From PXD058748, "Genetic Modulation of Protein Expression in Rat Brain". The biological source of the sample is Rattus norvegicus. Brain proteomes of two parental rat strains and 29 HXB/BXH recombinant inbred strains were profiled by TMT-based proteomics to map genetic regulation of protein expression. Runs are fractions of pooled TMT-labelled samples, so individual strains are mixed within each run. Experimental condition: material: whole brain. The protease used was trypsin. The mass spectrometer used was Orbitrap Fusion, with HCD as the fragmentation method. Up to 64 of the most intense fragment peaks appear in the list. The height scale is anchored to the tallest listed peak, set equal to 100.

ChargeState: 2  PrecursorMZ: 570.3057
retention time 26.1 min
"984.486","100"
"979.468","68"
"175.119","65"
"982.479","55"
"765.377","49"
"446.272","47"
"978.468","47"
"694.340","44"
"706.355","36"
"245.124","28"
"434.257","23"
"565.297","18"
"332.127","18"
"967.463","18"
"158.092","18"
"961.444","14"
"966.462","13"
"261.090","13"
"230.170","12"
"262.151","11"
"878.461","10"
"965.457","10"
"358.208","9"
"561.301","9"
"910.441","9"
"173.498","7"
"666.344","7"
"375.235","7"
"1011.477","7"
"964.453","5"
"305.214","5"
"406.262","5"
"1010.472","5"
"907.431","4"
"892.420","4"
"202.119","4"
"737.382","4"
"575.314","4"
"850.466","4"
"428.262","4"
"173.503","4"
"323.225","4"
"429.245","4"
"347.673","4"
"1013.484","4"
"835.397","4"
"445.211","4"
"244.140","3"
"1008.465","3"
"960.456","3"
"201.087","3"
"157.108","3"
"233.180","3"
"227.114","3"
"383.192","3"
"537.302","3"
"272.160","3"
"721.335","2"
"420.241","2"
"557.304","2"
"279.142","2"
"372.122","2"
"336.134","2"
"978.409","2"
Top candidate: (tmtpro)-EMEALSR
Reliability: 99%
Competing matches: none close
Monoisotopic mass: 1138.5977 Da
Mass error: -0.7 ppm
Share of listed intensity explained: 52%
Protein match: Monocarboxylate transporter 2 (Slc16a7, Q63344)
Organism: Rattus norvegicus
Measured neutral mass: 1138.597 Da
Order not shown by the fragments: none
Assigned peaks: y1+ = 175.119 | y2+ = 262.151 | y3+ = 375.235 | y4+ = 446.272 | y5+ = 575.314 | y6+ = 706.355 | b1+ = 434.257 | b2+ = 565.297 | b3+ = 694.340 | b4+ = 765.377 | b5+ = 878.461 | y1-H2O+ = 157.108 | y1-NH3+ = 158.092 | y2-H2O+ = 244.140 | y2-NH3+ = 245.124 | y3-NH3+ = 358.208 | y4-H2O+ = 428.262 | y4-NH3+ = 429.245 | y5-H2O+ = 557.304 | a1+ = 406.262 | a2+ = 537.302 | a3+ = 666.344 | a4+ = 737.382 | a5+ = 850.466 | precursor-H2O++ = 561.301 | int. EA = 201.087 | int. ME = 261.090 | int. ALS = 272.160 | int. MEA = 332.127 | int. MEAL = 445.211 | whole tag = 305.214